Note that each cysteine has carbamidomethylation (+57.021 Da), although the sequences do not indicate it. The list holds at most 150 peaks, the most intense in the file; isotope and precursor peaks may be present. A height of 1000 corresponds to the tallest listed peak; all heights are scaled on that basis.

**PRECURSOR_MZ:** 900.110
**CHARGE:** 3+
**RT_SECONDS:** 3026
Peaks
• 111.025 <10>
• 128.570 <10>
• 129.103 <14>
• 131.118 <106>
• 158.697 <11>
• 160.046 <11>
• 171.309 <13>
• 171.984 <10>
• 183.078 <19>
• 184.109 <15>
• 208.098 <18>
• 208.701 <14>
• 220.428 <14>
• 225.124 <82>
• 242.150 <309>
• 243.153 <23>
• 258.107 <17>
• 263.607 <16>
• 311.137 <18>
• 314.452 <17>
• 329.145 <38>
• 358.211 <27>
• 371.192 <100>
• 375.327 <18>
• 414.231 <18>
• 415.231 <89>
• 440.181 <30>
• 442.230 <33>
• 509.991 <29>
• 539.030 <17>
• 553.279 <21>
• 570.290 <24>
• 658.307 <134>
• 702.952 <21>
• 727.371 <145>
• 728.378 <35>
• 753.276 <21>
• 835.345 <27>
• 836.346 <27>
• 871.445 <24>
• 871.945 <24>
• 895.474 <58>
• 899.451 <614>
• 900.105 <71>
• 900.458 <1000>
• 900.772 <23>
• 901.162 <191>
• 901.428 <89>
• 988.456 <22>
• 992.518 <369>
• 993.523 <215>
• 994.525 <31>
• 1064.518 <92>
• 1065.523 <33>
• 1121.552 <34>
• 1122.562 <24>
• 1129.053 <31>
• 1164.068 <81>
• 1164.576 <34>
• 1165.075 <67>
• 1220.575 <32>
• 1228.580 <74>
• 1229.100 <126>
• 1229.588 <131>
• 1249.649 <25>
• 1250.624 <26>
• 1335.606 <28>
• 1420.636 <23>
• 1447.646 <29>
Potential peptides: {"LQEAQMQQGPEAHKEPPAPSQGPGGK via the M+1 peak": "highly likely"}
Modifications: none; Elemental formula: C114H181N35O39S; Theoretical neutral mass: 2696.2977 Da; Matched intensity: 39%; Observed mass: 2697.308 Da (M+1 peak); Order taken from the database: L1-Q2, M6-H13, P17-A18, P19-Q21, P23-K26
What each peak is: 129.10 y1-H2O, 225.12 b2-NH3, 242.15 b2, 243.15 b2 isotope, 258.11 internal-QE, 311.14 internal-QEA-H2O, 329.15 internal-QEA, 358.21 y4, 371.19 b3, 415.23 y5, 442.23 b4, 570.29 b5, 727.37 y8, 728.38 y8 isotope, 895.47 y10, 992.52 y11, 993.52 y11 isotope, 994.53 y11 2nd isotope, 1064.52 y21++, 1121.55 y12, 1122.56 y12 isotope, 1164.07 y23++, 1164.58 y23++ isotope, 1165.08 y23++ 2nd isotope, 1228.58 y24++, 1249.65 y13

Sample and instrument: The sample derives from Homo sapiens. Conditions of this sample: strain: HEK293T; material: cells; method: Q Exactive, data-dependent MS/MS. Proteolytic enzyme: trypsin. Fragmentation mode: HCD.